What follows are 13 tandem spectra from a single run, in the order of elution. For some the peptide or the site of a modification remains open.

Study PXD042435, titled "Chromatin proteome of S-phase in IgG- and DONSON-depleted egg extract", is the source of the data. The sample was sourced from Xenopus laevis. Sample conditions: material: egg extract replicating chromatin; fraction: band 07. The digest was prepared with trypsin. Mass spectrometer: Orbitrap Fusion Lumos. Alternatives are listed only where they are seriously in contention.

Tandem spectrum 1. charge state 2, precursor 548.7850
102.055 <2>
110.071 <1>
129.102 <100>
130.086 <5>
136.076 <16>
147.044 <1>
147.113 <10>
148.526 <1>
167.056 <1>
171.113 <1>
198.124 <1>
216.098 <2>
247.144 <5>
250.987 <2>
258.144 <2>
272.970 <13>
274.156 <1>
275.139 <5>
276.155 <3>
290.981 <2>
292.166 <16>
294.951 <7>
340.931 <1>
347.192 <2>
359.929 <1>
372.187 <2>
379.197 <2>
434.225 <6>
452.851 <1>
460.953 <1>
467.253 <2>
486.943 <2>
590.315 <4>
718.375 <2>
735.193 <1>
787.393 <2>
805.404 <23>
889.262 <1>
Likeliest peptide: YKSQGVSAEK
Probability correct: 0.99
Mass error: -0.5 ppm; Protein's organism: Xenopus laevis
Peak identities: 102.055 is E immonium, 129.102 is y1-H2O, 130.086 is y1-NH3, 136.076 is Y immonium, 147.113 is y1, 216.098 is int SQ, 258.144 is y2-H2O, 274.156 is b2-H2O, 275.139 is b2-NH3, 276.155 is y2, 292.166 is b2, 347.192 is y3, 372.187 is int SQGV, 379.197 is b3, 434.225 is y4, 467.253 is y9(2+), 590.315 is y6, 718.375 is y7, 787.393 is y8-H2O, 805.404 is y8

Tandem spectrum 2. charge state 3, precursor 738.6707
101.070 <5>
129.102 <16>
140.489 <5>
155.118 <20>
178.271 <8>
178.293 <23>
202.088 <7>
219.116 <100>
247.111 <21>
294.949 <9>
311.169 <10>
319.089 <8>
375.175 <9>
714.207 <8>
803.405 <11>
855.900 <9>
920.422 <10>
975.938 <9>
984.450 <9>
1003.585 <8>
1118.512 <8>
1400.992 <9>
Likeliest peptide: M(+15.99)VQEAETYKAEDEQQRDK
Probability correct: 0.90
Mass error: -0.2 ppm
Peak identities: 101.070 is Q immonium, 129.102 is y1-H2O, 219.116 is a2, 247.111 is b2, 311.169 is b3-CH4SO, 375.175 is b3, 803.405 is y6, 855.900 is y14(2+), 920.422 is y15(2+), 975.938 is y16-NH3(2+), 984.450 is y16(2+), 1118.512 is y9

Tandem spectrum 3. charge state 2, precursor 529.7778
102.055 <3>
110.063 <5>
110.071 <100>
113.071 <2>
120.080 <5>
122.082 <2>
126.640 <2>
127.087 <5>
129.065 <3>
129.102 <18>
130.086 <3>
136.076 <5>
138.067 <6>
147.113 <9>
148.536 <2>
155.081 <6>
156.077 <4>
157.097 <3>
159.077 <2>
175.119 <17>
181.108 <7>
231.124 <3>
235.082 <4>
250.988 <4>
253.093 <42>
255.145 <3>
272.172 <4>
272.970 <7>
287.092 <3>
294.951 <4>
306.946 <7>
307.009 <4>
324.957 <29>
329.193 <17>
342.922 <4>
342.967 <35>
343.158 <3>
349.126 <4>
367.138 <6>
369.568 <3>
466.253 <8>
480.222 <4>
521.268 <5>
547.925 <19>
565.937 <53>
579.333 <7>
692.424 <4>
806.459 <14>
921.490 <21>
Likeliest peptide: HDNLLHGPR
Probability correct: 0.99
Mass error: -0.6 ppm; Protein's organism: Xenopus laevis
Peak identities: 110.071 is H immonium, 127.087 is int GP-CO, 155.081 is int GP, 175.119 is y1, 235.082 is b2-H2O, 253.093 is b2, 255.145 is y2-NH3, 272.172 is y2, 329.193 is y3, 343.158 is int DNL, 349.126 is b3-H2O, 367.138 is b3, 466.253 is y4, 480.222 is b4, 521.268 is precursor-NH3(2+), 579.333 is y5, 692.424 is y6, 806.459 is y7, 921.490 is y8

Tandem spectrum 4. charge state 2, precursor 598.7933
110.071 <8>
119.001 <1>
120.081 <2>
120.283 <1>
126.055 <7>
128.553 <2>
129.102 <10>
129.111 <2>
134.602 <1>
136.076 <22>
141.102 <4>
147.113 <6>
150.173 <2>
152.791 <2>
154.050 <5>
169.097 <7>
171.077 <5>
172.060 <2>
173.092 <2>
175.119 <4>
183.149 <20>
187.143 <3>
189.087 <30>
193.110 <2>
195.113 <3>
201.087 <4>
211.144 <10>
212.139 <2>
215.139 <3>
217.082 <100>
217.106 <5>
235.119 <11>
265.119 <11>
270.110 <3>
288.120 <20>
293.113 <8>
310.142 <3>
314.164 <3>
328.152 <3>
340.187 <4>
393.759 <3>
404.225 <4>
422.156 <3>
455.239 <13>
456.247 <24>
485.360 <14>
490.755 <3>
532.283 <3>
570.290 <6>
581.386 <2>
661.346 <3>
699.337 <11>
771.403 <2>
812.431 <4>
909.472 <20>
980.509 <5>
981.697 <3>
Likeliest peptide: SEAPIENPPDK
Probability correct: 0.99
Mass error: -0.0 ppm
Peak identities: 129.102 is y1-H2O, 141.102 is int AP-CO, 147.113 is y1, 169.097 is int AP, 173.092 is int EA-CO, 183.149 is int PI-CO, 189.087 is a2, 195.113 is int PP, 201.087 is int EA, 211.144 is int PI, 217.082 is b2, 270.110 is b3-H2O, 288.120 is b3, 310.142 is int PPD, 340.187 is int PIE, 455.239 is y8(2+), 456.247 is y4, 490.755 is y9(2+), 570.290 is y5, 699.337 is y6, 909.472 is y8, 980.509 is y9

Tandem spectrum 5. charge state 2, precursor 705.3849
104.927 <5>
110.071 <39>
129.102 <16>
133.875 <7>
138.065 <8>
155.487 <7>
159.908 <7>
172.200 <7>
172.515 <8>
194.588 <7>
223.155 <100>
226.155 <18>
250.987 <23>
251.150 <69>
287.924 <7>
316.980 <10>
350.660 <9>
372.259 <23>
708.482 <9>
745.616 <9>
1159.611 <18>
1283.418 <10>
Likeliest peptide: HIIEDSLETPKK
Probability correct: 0.60
Lower-ranked matches: another sequence or form (0.40)
Peak identities: 110.071 is H immonium, 129.102 is y1-H2O, 223.155 is a2, 226.155 is int PK, 251.150 is b2, 372.259 is y3, 1159.611 is y10

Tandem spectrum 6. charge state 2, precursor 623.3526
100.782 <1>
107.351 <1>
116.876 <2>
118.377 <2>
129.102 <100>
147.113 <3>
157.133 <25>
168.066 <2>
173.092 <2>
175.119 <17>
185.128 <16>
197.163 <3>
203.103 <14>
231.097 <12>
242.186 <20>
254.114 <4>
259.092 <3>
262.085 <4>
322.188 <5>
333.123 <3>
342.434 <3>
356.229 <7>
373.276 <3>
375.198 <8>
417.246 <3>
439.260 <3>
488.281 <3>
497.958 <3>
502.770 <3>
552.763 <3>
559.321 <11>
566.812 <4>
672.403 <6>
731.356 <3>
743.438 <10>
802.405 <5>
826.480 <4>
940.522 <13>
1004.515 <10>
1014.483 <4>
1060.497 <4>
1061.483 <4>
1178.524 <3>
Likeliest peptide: LKNM(+15.99)ALAIAER
Probability correct: 0.99
Mass error: -0.4 ppm; Protein's organism: Xenopus laevis
Peak identities: 175.119 is y1, 242.186 is b2, 333.123 is int NM(+15.99)A, 356.229 is b3, 375.198 is y3, 488.281 is y4, 502.770 is y9(2+), 559.321 is y5, 566.812 is y10(2+), 672.403 is y6, 743.438 is y7, 826.480 is y8-CH4SO, 940.522 is y9-CH4SO, 1004.515 is y9

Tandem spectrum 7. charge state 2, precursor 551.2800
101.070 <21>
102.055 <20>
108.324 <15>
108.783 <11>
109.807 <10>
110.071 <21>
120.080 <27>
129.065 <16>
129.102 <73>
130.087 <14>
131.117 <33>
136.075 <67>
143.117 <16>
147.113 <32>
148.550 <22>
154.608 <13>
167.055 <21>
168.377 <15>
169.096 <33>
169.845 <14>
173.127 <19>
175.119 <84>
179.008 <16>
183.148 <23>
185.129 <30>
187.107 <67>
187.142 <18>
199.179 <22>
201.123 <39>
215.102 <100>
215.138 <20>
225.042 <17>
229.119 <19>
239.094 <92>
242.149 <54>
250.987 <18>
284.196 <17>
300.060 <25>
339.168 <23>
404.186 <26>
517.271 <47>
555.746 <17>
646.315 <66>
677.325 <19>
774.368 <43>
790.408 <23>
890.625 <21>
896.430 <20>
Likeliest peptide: VDLQELNDR
Probability correct: 0.95
Mass error: -0.7 ppm
Peak identities: 101.070 is Q immonium, 102.055 is E immonium, 175.119 is y1, 187.107 is a2, 215.102 is b2, 404.186 is y3, 517.271 is y4, 646.315 is y5, 774.368 is y6

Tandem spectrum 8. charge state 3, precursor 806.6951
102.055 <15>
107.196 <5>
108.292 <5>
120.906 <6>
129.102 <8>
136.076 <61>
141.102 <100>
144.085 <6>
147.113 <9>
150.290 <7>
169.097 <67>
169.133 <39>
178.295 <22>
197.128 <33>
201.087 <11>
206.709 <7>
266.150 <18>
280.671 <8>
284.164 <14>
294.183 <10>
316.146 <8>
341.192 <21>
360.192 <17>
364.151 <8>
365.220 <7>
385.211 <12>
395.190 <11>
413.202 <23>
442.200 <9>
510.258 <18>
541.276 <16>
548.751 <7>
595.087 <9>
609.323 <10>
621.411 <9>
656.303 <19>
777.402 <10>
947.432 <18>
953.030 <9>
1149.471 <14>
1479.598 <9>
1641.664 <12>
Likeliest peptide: APPVSEPVYAEESDYQDAEGHK
Probability correct: 0.90
Mass error: -1.0 ppm
Peak identities: 102.055 is E immonium, 129.102 is y1-H2O, 136.076 is Y immonium, 141.102 is a2, 147.113 is y1, 169.097 is b2, 169.133 is int PV-CO, 197.128 is int PV, 201.087 is int AE, 266.150 is b3, 294.183 is int PPV, 341.192 is y3, 360.192 is int PVY, 364.151 is int YAE, 365.220 is b4, 413.202 is int PVSE, 510.258 is int PPVSE, 541.276 is y5, 609.323 is int PVSEPV, 656.303 is y6, 777.402 is b8, 947.432 is y8, 1149.471 is y10, 1641.664 is y14

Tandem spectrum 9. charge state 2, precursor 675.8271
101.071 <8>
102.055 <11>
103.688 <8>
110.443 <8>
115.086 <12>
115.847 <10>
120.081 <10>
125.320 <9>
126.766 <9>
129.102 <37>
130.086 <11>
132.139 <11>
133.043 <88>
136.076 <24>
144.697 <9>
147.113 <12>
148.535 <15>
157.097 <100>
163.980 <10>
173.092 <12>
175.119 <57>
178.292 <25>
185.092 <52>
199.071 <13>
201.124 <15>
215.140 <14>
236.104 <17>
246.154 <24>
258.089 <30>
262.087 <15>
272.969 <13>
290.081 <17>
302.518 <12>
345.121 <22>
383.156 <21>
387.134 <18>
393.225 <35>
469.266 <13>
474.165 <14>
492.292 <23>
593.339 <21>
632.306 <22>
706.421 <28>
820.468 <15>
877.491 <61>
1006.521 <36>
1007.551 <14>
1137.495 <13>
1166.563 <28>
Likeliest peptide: SPC(+57.02)EGNLTVFAR
Probability correct: 0.99
Mass error: -0.1 ppm; Protein's organism: Xenopus laevis
Peak identities: 102.055 is E immonium, 120.081 is F immonium, 133.043 is C(cam) immonium, 157.097 is a2, 175.119 is y1, 185.092 is b2, 201.124 is int TV, 215.140 is int LT, 246.154 is y2, 258.089 is int PC(+57.02), 262.087 is int C(+57.02)E-CO, 290.081 is int C(+57.02)E, 345.121 is b3, 387.134 is int PC(+57.02)E, 393.225 is y3, 474.165 is b4, 492.292 is y4, 593.339 is y5, 632.306 is y11(2+), 706.421 is y6, 820.468 is y7, 877.491 is y8, 1006.521 is y9, 1166.563 is y10

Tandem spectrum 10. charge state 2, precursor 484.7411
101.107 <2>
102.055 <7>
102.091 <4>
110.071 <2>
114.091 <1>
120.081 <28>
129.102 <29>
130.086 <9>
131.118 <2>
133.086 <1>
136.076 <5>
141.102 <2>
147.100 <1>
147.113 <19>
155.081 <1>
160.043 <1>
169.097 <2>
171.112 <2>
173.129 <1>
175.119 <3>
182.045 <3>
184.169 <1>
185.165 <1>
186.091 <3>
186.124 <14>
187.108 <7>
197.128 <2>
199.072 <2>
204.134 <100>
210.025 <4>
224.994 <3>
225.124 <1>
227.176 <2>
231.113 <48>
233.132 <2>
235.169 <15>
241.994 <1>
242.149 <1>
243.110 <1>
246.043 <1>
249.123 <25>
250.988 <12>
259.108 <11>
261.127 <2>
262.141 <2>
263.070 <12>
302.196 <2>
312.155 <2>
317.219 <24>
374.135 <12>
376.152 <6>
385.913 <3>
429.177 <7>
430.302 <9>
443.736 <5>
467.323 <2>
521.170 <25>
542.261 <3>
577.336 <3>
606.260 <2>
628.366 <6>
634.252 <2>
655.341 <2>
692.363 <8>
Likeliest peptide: EFDM(+15.99)LLGK
Probability correct: 0.50
Lower-ranked matches: EFDM(+15.99)ILGK (0.50)
Leucine and isoleucine cannot be told apart here.
Peak identities for the first candidate: 101.107 is K immonium, 102.055 is a1, 120.081 is F immonium, 129.102 is y1-H2O, 130.086 is y1-NH3, 147.113 is y1, 171.112 is int LG, 186.124 is y2-H2O, 187.108 is y2-NH3, 204.134 is y2, 227.176 is int LL, 233.132 is int M(+15.99)L-CO, 249.123 is a2, 259.108 is b2-H2O, 261.127 is int M(+15.99)L, 263.070 is int DM(+15.99), 317.219 is y3, 374.135 is b3-H2O, 376.152 is int DM(+15.99)L, 430.302 is y4, 521.170 is b4-H2O, 577.336 is y5, 628.366 is y6-CH4SO, 634.252 is b5-H2O, 692.363 is y6

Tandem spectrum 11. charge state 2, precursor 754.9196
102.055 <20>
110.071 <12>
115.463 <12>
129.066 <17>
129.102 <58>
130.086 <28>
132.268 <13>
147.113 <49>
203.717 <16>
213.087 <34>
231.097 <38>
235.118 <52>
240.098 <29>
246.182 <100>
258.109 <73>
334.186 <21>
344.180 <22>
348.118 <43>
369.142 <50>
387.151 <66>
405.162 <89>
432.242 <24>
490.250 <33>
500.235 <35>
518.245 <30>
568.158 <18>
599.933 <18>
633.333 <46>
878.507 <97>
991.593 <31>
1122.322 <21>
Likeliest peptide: SSTEILPHVLADVK
Probability correct: 0.90
Mass error: +0.0 ppm
Peak identities: 102.055 is E immonium, 110.071 is H immonium, 129.102 is y1-H2O, 130.086 is y1-NH3, 147.113 is y1, 213.087 is int TE-H2O, 231.097 is int TE, 235.118 is int PH, 246.182 is y2, 258.109 is b3-H2O, 334.186 is int PHV, 344.180 is y3-NH3, 387.151 is b4-H2O, 405.162 is b4, 432.242 is y4, 490.250 is a5, 500.235 is b5-H2O, 518.245 is b5, 633.333 is int PHVLAD, 878.507 is y8, 991.593 is y9

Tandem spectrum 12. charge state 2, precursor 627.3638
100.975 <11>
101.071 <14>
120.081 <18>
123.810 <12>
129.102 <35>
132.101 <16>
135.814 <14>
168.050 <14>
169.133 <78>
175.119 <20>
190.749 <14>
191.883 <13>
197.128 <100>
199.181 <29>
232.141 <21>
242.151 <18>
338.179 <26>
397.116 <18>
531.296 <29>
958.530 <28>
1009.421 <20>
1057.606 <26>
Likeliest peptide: VPVSNLILGEGR
Probability correct: 0.90
Mass error: -0.7 ppm; Protein's organism: Xenopus laevis
Peak identities: 169.133 is a2, 175.119 is y1, 197.128 is b2, 232.141 is y2, 531.296 is y5, 958.530 is y9, 1057.606 is y10

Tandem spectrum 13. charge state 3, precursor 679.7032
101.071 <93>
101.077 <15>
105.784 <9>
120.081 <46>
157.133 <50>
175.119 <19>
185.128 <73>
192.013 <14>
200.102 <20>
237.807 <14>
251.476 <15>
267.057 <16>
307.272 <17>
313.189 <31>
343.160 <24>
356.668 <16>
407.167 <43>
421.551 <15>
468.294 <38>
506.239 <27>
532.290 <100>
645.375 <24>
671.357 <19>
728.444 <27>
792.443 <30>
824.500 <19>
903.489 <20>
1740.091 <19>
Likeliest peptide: LAQPGDHVGITGVFLPM(+15.99)LR
Probability correct: 0.90
Mass error: +0.0 ppm
Peak identities: 101.071 is Q immonium, 120.081 is F immonium, 157.133 is a2, 175.119 is y1, 185.128 is b2, 200.102 is int AQ, 313.189 is b3, 407.167 is int PGDH, 468.294 is y4-CH4SO, 506.239 is int PGDHV, 532.290 is y4, 645.375 is y5, 728.444 is y6-CH4SO, 792.443 is y6